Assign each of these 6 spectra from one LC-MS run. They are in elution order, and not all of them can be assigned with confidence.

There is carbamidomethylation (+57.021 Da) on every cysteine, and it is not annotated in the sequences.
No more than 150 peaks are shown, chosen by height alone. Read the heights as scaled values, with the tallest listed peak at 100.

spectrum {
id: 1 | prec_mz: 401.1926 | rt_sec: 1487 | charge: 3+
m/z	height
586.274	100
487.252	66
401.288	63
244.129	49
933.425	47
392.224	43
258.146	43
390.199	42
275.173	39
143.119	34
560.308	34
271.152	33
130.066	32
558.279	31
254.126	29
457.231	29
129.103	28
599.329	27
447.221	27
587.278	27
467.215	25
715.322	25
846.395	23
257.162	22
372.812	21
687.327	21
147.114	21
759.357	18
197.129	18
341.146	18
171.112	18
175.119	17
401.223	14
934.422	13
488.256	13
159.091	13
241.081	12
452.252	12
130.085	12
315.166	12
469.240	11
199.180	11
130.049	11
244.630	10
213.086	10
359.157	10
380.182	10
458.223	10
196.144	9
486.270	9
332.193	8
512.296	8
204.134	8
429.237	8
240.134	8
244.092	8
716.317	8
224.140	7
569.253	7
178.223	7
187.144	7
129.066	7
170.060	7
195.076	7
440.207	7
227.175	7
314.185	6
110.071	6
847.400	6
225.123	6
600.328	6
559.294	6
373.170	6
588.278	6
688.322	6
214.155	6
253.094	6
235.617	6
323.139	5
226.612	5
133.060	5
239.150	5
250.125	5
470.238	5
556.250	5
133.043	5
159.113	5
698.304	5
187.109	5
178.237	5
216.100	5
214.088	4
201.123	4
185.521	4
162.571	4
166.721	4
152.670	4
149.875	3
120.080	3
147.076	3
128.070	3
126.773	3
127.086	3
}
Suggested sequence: NRWEEPN[+0.9840]QK 99%
Modified residues: deamidation on N7
Mass error: +3.0 ppm
Bonds covered: 7 of 8
Fragment assignments: {"129.103": "y1-H2O", "130.085": "y1-NH3", "147.114": "y1", "159.091": "imm W", "235.617": "y4-NH3²⁺", "244.129": "y4²⁺", "244.630": "y4²⁺+i", "254.126": "b2-NH3", "257.162": "y2-H2O", "258.146": "y2-NH3", "271.152": "b2", "275.173": "y2", "341.146": "int. PN[+0.9840]Q", "373.170": "y6²⁺", "390.199": "y3", "429.237": "a3", "440.207": "b3-NH3", "457.231": "b3", "469.240": "y4-H2O", "487.252": "y4", "488.256": "y4+i", "558.279": "a4", "569.253": "b4-NH3", "586.274": "b4", "587.278": "b4+i", "588.278": "b4+2i", "687.327": "a5", "715.322": "b5"}

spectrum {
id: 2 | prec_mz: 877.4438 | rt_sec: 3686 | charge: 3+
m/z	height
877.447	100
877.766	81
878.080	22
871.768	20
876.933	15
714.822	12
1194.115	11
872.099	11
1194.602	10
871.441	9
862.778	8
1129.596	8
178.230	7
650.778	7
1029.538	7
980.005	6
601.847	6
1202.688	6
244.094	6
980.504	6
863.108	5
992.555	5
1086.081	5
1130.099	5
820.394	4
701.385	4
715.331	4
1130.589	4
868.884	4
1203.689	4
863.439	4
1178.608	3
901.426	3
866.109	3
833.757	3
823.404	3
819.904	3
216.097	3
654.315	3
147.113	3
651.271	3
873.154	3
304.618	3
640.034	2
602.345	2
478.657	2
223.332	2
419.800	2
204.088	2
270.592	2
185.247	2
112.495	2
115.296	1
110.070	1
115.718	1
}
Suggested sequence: NEESLVFVQTDKPIYKPEQTVK with a potassium ion in place of a proton (+37.956 Da) (unlocalised) 40%
Fragment assignments: {"147.113": "y1", "216.097": "a2", "244.094": "b2", "601.847": "y10²⁺", "602.345": "y10²⁺+i", "654.315": "b6-H2O", "701.385": "y6", "714.822": "b12²⁺", "819.904": "b14²⁺", "871.441": "p-H2O³⁺", "871.768": "p-NH3³⁺", "872.099": "p-NH3³⁺+i", "877.447": "p³⁺", "901.426": "b15²⁺", "980.005": "y16²⁺", "980.504": "y16²⁺+i", "992.555": "y8", "1029.538": "y17²⁺", "1086.081": "y18²⁺", "1129.596": "y19²⁺", "1130.099": "y19²⁺+i", "1194.115": "y20²⁺", "1202.688": "y10", "1203.689": "y10+i"}

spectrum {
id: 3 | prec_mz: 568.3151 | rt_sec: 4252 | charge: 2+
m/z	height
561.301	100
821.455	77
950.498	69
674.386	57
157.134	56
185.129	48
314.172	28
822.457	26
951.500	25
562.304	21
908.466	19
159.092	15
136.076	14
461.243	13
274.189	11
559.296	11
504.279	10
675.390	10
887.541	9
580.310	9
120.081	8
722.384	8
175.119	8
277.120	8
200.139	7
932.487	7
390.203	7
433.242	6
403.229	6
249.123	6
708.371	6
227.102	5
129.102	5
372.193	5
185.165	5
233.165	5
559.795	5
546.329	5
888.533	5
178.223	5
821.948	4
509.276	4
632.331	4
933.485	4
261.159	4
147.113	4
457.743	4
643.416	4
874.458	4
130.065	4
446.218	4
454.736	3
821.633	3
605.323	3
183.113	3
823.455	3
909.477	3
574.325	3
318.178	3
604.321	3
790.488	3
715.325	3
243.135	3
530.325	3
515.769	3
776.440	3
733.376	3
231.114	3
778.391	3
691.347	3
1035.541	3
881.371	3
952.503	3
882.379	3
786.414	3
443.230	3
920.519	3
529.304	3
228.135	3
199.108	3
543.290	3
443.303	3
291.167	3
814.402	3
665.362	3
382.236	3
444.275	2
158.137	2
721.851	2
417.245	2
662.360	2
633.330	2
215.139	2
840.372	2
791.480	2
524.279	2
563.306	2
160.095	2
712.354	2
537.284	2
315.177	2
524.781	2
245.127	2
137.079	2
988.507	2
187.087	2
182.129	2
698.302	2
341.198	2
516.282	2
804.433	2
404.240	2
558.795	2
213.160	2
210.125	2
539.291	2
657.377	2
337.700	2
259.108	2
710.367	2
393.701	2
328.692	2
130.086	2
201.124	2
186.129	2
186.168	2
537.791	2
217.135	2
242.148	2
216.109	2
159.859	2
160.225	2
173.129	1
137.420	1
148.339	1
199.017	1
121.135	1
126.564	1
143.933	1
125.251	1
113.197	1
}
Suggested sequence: ALEFLGTEVR isolated at M+1 99%
Modified residues: none
Bonds covered: 8 of 9
Fragment assignments: {"120.081": "imm F", "157.134": "a2", "158.137": "a2+i", "175.119": "y1", "185.129": "b2", "215.139": "int. LE-CO", "233.165": "int. FL-CO", "243.135": "int. LE", "249.123": "int. EF-CO", "259.108": "int. EF-H2O", "261.159": "int. FL", "274.189": "y2", "277.120": "int. EF", "314.172": "b3", "315.177": "b3+i", "328.692": "y6-H2O²⁺", "337.700": "y6²⁺", "372.193": "int. LEF-H2O", "390.203": "int. LEF", "403.229": "y3", "443.230": "b4-H2O", "461.243": "b4", "504.279": "y4", "543.290": "y5-H2O", "546.329": "a5", "559.296": "p-NH3²⁺", "559.795": "p-NH3²⁺+i", "561.301": "y5", "562.304": "y5+i", "563.306": "y5+2i", "574.325": "b5", "674.386": "y6", "675.390": "y6+i", "804.433": "y7-NH3", "821.455": "y7", "822.457": "y7+i", "823.455": "y7+2i", "932.487": "y8-H2O", "933.485": "y8-H2O+i", "950.498": "y8", "951.500": "y8+i", "952.503": "y8+2i"}

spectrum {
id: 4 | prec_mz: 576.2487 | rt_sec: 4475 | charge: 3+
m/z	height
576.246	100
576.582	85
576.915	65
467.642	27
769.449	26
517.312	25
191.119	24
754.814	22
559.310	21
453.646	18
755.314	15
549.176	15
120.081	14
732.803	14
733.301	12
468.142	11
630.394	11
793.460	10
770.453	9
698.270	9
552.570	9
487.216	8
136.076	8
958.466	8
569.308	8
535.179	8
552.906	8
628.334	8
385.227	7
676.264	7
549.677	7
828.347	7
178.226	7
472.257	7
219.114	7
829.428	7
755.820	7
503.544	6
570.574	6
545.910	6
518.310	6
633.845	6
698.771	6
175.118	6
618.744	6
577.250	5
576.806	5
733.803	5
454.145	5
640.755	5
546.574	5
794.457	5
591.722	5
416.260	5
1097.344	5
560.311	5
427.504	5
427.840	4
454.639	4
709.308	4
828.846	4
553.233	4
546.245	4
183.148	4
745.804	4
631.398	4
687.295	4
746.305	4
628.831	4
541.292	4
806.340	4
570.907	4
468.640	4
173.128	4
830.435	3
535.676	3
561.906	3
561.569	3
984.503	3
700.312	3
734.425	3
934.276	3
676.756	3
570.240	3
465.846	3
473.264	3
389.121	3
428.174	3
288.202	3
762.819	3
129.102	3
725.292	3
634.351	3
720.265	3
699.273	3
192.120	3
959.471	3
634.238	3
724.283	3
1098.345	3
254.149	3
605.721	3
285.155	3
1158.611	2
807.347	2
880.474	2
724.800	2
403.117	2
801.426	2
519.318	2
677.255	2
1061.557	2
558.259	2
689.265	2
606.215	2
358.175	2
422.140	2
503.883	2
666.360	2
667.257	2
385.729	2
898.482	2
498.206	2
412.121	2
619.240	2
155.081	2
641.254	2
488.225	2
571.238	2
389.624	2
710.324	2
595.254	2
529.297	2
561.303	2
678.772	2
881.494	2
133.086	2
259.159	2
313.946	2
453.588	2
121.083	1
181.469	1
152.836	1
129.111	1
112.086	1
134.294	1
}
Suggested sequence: AFLDCCEYITQLR with a calcium ion in place of two protons (+37.947 Da); the site is not settled 90%
Fragment assignments: {"112.086": "imm R-NH3", "120.081": "imm F", "121.083": "imm F+i", "136.076": "imm Y", "175.118": "y1", "191.119": "a2", "192.120": "a2+i", "219.114": "b2", "259.159": "y4²⁺", "288.202": "y2", "416.260": "y3", "503.544": "y11³⁺", "503.883": "y11³⁺+i", "517.312": "y4", "552.570": "y12³⁺", "552.906": "y12³⁺+i", "570.240": "p-H2O³⁺", "570.574": "p-NH3³⁺", "570.907": "p-NH3³⁺+i", "571.238": "p-NH3³⁺+2i", "576.246": "p³⁺", "576.582": "p³⁺+i", "576.915": "p³⁺+2i", "577.250": "p³⁺+3i", "630.394": "y5", "631.398": "y5+i", "640.755": "y9²⁺", "641.254": "y9²⁺+i", "689.265": "y10-H2O²⁺", "698.270": "y10²⁺", "698.771": "y10²⁺+i", "699.273": "y10²⁺+2i", "745.804": "y11-H2O²⁺", "746.305": "y11-H2O²⁺+i", "754.814": "y11²⁺", "755.314": "y11²⁺+i", "755.820": "y11²⁺+2i", "793.460": "y6", "794.457": "y6+i", "828.347": "y12²⁺", "828.846": "y12²⁺+i", "934.276": "b7", "1097.344": "b8", "1098.345": "b8+i"}

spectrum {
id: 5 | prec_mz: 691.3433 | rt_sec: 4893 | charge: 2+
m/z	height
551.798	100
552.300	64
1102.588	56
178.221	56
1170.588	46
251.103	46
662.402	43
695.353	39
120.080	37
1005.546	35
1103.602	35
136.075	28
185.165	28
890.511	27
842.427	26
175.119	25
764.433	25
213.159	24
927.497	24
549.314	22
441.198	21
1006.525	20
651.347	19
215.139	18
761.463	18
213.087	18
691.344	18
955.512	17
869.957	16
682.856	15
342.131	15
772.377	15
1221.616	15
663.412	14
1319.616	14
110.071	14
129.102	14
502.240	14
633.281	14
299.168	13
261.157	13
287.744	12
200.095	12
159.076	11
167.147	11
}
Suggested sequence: DYPDEVLQFVR isolated at M+1 90%
Modified residues: none
Bonds covered: 7 of 10
Fragment assignments: {"120.080": "imm F", "136.075": "imm Y", "175.119": "y1", "185.165": "int. VL-CO", "213.087": "int. PD", "213.159": "int. VL", "251.103": "a2", "342.131": "int. PDE", "441.198": "int. PDEV", "549.314": "y4", "551.798": "y9²⁺", "552.300": "y9²⁺+i", "662.402": "y5", "761.463": "y6", "890.511": "y7", "1005.546": "y8", "1102.588": "y9"}

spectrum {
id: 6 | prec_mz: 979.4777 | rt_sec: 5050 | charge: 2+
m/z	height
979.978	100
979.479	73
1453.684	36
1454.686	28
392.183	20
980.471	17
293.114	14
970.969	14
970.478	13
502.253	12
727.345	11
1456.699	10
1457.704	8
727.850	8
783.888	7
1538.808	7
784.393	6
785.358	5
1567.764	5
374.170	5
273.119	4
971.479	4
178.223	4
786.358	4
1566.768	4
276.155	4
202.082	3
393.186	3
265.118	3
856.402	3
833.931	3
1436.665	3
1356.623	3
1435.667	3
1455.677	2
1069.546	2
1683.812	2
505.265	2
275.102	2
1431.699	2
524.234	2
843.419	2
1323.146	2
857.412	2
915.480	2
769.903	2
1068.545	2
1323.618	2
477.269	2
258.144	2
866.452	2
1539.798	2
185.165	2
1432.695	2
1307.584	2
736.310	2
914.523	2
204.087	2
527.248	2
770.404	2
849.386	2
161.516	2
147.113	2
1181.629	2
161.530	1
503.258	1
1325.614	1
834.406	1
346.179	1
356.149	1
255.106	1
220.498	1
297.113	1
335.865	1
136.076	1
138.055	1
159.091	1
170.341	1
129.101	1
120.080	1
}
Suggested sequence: EYVLPSFEVQLEPEEK plus a sodium ion in place of a proton (+21.982 Da), site not determined 40%
Fragment assignments: {"120.080": "imm F", "129.101": "y1-H2O", "136.076": "imm Y", "147.113": "y1", "258.144": "y2-H2O", "265.118": "a2", "275.102": "b2-H2O", "276.155": "y2", "293.114": "b2", "356.149": "int. EPE", "374.170": "b3-H2O", "392.183": "b3", "393.186": "b3+i", "477.269": "a4", "502.253": "y4", "503.258": "y4+i", "505.265": "b4", "727.345": "y12²⁺", "727.850": "y12²⁺+i", "783.888": "y13²⁺", "784.393": "y13²⁺+i", "970.478": "p-H2O²⁺", "979.479": "p²⁺", "979.978": "p²⁺+i", "980.471": "p²⁺+2i", "1356.623": "y11", "1435.667": "y12-H2O", "1436.665": "y12-NH3", "1453.684": "y12", "1454.686": "y12+i", "1455.677": "y12+2i", "1456.699": "b12", "1457.704": "b12+i", "1566.768": "y13", "1567.764": "y13+i"}

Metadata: Sample species: Mus musculus. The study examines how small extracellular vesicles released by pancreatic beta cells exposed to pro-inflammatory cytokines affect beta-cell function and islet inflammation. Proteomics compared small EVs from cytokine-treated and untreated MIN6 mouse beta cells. The proteins had been digested by trypsin. Mass spectrometer: Orbitrap Fusion Lumos. Fragmentation method: HCD.